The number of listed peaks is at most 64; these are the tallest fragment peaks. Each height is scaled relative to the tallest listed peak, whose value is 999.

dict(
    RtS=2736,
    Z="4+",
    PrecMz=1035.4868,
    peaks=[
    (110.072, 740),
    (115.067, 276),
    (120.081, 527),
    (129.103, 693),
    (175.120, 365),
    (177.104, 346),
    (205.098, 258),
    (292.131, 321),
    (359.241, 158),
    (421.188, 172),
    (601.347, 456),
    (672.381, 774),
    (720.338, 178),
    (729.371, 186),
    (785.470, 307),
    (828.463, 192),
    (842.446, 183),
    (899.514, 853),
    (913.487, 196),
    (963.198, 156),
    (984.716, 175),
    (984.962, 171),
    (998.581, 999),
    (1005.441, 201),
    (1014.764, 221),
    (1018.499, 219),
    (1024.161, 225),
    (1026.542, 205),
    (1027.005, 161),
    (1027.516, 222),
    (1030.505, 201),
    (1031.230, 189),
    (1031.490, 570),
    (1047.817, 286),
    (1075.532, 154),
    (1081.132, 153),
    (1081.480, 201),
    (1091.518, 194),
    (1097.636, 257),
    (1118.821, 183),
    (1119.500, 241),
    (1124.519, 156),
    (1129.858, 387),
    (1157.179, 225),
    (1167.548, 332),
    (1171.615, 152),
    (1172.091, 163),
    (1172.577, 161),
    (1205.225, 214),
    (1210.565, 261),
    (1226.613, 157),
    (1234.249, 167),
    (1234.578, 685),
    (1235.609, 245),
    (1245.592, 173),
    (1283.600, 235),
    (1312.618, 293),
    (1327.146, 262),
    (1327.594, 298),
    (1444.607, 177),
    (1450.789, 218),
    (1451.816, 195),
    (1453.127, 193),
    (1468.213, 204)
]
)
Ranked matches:
1) GFSFAEIDMAHDDDMDQLFEREGFTHVVNLAAQAGVR 99%
Formula: C180H268N50O59S2
Monoisotopic mass: 4137.8949 Da
Mass error: +5.6 ppm
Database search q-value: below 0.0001
From protein: NAD-dependent epimerase/dehydratase family protein (DVU_3356, Q725R8)
Location: 54-90
Organism: Nitratidesulfovibrio vulgaris
Measured neutral mass: 4137.918 Da
Order not fixed by the main ion series: G1-F2, H11-D16, Q17-T25, A32-V36
Annotation: imm(H) = 110.072, imm(F) = 120.081, y1 = 175.120, a2 = 177.104, b2 = 205.098, b3 = 292.131, b4-H2O = 421.188, y6 = 601.347, y7 = 672.381, y8 = 785.470, y9 = 899.514, y10 = 998.581, b26+++ = 1014.764, y27+++ = 1024.161, p-NH3++++ = 1031.230, y28+++ = 1047.817, y29+++ = 1091.518, y11 = 1097.636, b29+++ = 1118.821, y30+++ = 1129.858, y31+++ = 1167.548, y21++ = 1171.615, y32+++ = 1210.565, y33+++ = 1234.249, y33+++ isotope = 1234.578, b25-NH3++ = 1444.607, b25++ = 1453.127

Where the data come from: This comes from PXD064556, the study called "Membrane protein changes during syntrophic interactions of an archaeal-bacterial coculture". Species in the dataset: Nitratidesulfovibrio vulgaris str. Hildenborough and Methanococcus maripaludis S2. Conditions of this sample: material: whole cells; medium: CCMA medium, anaerobic, 37 °C; time: stationary phase. The peptides come from proteins digested with trypsin. Spectra were recorded on Orbitrap Exploris 480 using HCD fragmentation.